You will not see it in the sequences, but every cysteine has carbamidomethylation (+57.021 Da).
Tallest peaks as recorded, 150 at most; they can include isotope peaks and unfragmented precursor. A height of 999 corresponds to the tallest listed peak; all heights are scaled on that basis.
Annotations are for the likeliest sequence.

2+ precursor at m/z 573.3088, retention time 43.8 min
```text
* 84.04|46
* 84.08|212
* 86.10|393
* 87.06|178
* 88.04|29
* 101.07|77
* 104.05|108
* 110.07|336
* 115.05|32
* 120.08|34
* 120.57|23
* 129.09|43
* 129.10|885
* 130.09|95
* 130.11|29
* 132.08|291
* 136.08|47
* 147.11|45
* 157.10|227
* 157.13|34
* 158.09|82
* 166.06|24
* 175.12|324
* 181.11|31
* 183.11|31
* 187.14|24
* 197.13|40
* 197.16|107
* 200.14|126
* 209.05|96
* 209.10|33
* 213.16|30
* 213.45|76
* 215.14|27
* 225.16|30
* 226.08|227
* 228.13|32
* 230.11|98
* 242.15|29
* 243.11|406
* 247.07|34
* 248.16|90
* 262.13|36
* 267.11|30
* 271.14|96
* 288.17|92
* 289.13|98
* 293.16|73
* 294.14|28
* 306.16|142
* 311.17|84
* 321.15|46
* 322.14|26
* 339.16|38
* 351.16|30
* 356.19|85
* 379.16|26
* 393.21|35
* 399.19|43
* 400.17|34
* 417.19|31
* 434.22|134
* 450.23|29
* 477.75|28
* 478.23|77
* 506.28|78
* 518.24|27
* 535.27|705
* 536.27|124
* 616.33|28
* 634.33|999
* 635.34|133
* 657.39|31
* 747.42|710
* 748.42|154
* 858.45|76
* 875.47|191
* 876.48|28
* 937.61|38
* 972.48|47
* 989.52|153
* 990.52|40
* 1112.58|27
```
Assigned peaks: 175.12 is y(1) +R | 306.16 is y(2) +M | 434.22 is y(3) +Q | 535.27 is y(4) +T | 634.33 is y(5) +V | 747.42 is y(6) +L | 875.47 is y(7) +Q | 989.52 is y(8) +N | 157.10 is b(2) +GV | 271.14 is b(3) +N | 158.09 is y(1)-NH3 | 289.13 is y(2)-NH3 | 417.19 is y(3)-NH3 | 518.24 is y(4)-NH3 | 616.33 is y(5)-H2O | 858.45 is y(7)-NH3 | 129.10 is a(2) | 213.16 is int LV | 230.11 is int TQ | 242.15 is int QL | 243.11 is int NQ | 356.19 is int NQL | 84.04 is immonium Q-NH3 | 86.10 is immonium L/I | 87.06 is immonium N | 101.07 is immonium Q | 104.05 is immonium M | 130.11 is a(2) iso1 | 536.27 is y(4) iso1 | 635.34 is y(5) iso1 | 748.42 is y(6) iso1 | 990.52 is y(8) iso1
Ranked matches:
1. GVNQLVTQMR [very high]
Molecular formula: C47H84N16O15S; Precursor mass error: +0.7 ppm; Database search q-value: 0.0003; Measured neutral mass: 1144.603 Da; Stretches of unproven order: G1-V2

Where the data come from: The sample was sourced from Hyphomicrobium sp. MC8b. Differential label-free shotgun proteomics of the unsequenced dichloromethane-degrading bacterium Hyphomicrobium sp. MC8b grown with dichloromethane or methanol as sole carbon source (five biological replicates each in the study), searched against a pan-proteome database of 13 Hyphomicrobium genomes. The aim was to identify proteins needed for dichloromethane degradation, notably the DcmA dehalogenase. Digestion enzyme: trypsin. The instrument used was Q Exactive HF.